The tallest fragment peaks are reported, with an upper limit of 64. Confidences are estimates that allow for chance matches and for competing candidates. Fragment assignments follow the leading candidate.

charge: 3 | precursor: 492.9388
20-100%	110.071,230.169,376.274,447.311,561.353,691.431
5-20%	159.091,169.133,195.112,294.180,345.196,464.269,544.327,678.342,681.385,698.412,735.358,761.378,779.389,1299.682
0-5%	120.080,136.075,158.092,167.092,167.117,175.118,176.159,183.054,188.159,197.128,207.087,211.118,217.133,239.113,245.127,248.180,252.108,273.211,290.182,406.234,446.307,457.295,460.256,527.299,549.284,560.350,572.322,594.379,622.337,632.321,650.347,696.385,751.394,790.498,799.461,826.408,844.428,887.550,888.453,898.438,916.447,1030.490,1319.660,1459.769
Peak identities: y1 at 376.274 | y2 at 447.311 | y3 at 561.353 | y4 at 698.412 | y5 at 799.461 | b1 at 345.196 | b3 at 678.342 | b4 at 779.389 | b5 at 916.447 | b6 at 1030.490 | y3-NH3 at 544.327 | y4-NH3 at 681.385 | b4-H2O at 761.378 | b5-H2O at 898.438 | a2 at 464.269 | a3 at 650.347 | a4 at 751.394 | a5 at 888.453 | internal TH-CO at 211.118 | internal TH at 239.113 | internal HN at 252.108 | imm(H) at 110.071 | imm(F) at 120.080 | imm(W) at 159.091 | cleaved tag at 230.169
Leading candidate: (tmt)-DFWTHNAK(tmt)
Assignment confidence: very strong
Modified residues: a TMT 6/10/11-plex tag on the N-terminus and a TMT 6/10/11-plex tag on K8
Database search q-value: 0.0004
From protein: Actin-interacting protein 1 (NEMVEDRAFT_v1g164461, A7RZB4)
Protein's organism: Nematostella vectensis
Stretches of unproven order: F2-W3

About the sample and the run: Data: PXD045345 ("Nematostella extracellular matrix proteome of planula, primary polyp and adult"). Sample origin: Nematostella vectensis. Recorded for this sample: material: decellularized mesoglea (extracellular matrix). Enzyme: trypsin. Mass spectrometer: Q Exactive.